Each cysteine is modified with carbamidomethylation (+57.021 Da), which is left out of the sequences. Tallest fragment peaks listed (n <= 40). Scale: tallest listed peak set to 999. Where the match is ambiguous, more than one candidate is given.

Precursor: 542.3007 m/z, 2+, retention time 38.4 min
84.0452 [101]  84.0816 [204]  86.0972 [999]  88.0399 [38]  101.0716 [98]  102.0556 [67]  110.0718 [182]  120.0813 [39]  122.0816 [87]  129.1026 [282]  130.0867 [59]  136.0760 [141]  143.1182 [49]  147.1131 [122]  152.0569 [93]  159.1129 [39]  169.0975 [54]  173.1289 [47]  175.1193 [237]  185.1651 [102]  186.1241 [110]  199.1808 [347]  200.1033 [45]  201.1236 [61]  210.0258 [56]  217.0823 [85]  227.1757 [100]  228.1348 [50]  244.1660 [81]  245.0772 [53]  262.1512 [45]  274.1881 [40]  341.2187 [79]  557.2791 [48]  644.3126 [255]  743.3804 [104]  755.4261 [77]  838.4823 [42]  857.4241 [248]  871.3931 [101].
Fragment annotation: y1 +R (175.12), y5 (557.28), y6 +S (644.31), y7 +V (743.38), y8 +N (857.42), b2 +II (227.18), b3 +N (341.22), a2 (199.18), int(IN) (228.13), immonium L/I (86.10), immonium H (110.07)
Best hit: IINVSSSAHR - 99%
Mods: none | Chemical formula: C45H78N16O15 | Calculated monoisotopic mass: 1082.5833 Da | Precursor error: +3.3 ppm | Bonds covered: 5 of 9 | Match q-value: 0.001 | Neutral mass: 1082.587 Da

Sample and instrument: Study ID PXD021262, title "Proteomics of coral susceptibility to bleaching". Sample conditions: organism: Montipora capitata; material: coral tissue and skeletal matrix. The enzyme used for digestion was trypsin. Instrument: Q Exactive (fragmentation by HCD).